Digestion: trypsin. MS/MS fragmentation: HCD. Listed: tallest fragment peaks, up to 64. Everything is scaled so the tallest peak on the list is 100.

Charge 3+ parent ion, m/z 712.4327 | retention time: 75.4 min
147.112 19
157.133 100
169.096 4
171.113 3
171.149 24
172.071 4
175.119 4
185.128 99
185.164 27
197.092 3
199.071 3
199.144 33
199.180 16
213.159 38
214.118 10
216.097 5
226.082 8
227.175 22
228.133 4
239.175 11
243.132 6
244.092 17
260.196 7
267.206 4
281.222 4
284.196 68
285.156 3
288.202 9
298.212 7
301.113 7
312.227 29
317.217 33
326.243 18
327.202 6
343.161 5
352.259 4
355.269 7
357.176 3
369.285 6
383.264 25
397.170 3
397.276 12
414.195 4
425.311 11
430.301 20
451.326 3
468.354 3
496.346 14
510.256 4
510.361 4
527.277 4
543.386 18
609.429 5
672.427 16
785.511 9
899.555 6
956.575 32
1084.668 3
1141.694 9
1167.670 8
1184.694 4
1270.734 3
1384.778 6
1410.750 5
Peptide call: unassigned